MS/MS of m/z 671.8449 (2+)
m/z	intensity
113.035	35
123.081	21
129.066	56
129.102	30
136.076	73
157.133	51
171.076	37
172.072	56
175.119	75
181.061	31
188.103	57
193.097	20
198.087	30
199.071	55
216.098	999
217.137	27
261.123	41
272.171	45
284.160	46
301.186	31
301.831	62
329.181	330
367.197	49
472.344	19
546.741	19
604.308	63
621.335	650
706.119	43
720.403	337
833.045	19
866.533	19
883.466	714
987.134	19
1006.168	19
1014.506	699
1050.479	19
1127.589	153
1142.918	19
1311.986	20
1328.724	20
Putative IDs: {"TNIMYVPYVSR": "99%"}
Mods: none
Molecular formula: C61H95N15O17S
Theoretical neutral mass: 1341.6751 Da
Precursor error: +0.1 ppm
Matched intensity: 84%
Bonds covered: 6 of 10
From protein: NAD(P)H-quinone oxidoreductase subunit H (ndhH, P27724)
Residues: 59-69
Residues whose order the peaks leave open: T1-N2, P7-S10
Identified fragments:
113.035	35	unknown
123.081	21	unknown
129.066	56	unknown
129.102	30	unknown
136.076	73	immonium Y
157.133	51	unknown
171.076	37	unknown
172.072	56	unknown
175.119	75	y1
181.061	31	unknown
188.103	57	a2
193.097	20	unknown
198.087	30	b2-H2O
199.071	55	b2-NH3
216.098	999	b2
217.137	27	unknown
261.123	41	int(PY)
272.171	45	unknown
284.160	46	unknown
301.186	31	a3
301.831	62	unknown
329.181	330	b3
367.197	49	unknown
472.344	19	unknown
546.741	19	unknown
604.308	63	y5-NH3
621.335	650	y5
706.119	43	unknown
720.403	337	y6
833.045	19	unknown
866.533	19	unknown
883.466	714	y7
987.134	19	unknown
1006.168	19	unknown
1014.506	699	y8
1050.479	19	unknown
1127.589	153	y9
1142.918	19	unknown
1311.986	20	unknown
1328.724	20	unknown

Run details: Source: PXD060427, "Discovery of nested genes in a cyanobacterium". The sample material stems from Synechocystis sp. PCC 6803. The study combined ribosome profiling and deep proteomics to identify nested genes in the cyanobacterium Synechocystis sp. PCC 6803. FLAG-tagged proteins, including nested-gene products and their host-gene products, with sfGFP-FLAG as control, were expressed from a rhamnose-inducible plasmid and subjected to anti-FLAG co-immunoprecipitation in triplicate. The sample: strain: PCC 6803 wild type; material: cells; genotype: wild type carrying rhamnose-inducible FLAG-tagged protein plasmid; medium: CD medium, high-density cultivation; time: 24 h after rhamnose induction; extract: anti-FLAG co-immunoprecipitation eluate. Cleavage enzyme: trypsin. The experiment used Q Exactive HF as its mass spectrometer. Where isotope peaks gave a fragment's charge, it was converted to its singly charged m/z.